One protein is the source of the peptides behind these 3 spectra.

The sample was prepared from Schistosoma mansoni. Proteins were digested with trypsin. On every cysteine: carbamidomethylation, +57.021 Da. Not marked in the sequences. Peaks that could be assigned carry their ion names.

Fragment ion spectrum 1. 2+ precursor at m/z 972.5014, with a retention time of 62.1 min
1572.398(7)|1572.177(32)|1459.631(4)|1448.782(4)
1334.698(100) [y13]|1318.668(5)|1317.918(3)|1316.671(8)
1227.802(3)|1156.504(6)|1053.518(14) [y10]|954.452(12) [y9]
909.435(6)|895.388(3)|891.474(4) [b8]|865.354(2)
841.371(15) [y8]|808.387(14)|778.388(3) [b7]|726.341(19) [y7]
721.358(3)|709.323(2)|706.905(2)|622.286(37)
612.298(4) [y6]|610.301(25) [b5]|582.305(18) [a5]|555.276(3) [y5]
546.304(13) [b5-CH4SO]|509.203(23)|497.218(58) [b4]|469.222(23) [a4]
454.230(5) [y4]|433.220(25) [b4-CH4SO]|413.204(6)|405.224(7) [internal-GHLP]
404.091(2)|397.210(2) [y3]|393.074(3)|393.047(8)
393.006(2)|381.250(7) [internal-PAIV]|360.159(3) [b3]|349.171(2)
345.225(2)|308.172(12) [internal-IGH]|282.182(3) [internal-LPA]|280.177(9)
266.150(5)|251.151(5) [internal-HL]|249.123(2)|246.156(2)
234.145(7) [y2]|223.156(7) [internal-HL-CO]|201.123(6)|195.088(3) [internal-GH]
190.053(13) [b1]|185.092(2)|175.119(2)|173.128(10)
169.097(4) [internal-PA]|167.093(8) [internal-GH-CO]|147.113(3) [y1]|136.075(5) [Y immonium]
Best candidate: (ac)-M(ox)IGHLPAIVIDNGTGYSK (confidence 99%)

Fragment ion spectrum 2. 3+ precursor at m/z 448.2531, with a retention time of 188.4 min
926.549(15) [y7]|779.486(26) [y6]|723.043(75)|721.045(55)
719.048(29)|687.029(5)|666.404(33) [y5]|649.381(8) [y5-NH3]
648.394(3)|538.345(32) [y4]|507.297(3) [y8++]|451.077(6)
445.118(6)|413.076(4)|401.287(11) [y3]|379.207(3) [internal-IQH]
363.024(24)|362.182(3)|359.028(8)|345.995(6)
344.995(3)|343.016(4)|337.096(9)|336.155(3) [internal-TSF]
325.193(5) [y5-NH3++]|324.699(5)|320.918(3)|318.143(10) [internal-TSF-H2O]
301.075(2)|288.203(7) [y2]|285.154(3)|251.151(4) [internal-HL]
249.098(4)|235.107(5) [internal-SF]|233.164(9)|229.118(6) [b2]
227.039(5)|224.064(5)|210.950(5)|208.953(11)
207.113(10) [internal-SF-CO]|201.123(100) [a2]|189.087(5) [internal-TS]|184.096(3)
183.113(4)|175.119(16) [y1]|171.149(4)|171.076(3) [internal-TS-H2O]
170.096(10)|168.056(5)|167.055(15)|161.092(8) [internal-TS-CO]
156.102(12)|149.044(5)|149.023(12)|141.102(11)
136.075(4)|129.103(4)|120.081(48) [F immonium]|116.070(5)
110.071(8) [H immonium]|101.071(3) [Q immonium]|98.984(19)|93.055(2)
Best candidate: DITSFIQHLLR (confidence 99%)

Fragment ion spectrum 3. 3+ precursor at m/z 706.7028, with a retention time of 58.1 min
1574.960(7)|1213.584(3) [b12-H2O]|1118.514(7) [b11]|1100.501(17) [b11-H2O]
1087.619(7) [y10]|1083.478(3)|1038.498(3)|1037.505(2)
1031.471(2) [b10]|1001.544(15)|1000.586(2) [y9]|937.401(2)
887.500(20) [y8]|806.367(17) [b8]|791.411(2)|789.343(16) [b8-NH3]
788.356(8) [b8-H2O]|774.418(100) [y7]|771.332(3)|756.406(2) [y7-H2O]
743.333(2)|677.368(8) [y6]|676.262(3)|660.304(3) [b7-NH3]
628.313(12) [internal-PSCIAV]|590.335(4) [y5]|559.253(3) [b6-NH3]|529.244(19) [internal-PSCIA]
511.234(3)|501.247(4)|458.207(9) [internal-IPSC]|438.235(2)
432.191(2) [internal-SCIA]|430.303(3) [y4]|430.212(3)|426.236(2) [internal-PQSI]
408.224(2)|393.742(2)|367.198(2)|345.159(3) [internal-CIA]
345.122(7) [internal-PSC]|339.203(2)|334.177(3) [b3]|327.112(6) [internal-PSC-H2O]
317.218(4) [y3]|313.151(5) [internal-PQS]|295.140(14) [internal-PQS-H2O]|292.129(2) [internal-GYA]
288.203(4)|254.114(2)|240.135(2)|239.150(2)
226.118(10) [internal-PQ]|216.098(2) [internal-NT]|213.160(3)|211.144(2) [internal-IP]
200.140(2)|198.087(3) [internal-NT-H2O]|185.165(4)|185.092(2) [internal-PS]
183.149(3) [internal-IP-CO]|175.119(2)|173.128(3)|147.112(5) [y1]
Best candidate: IGYAGNTEPQSIIPSCIAVK (confidence 99%)

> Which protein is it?
Prolyl oligopeptidase (S09 family) (A0A3Q0KVF2).

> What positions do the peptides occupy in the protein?
MIGHLPAIVIDNGTGYSK (1-18), IGYAGNTEPQSIIPSCIAVK (19-38), DITSFIQHLLR (202-212).

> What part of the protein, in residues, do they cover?
Of 421 residues, they cover 49 (12%).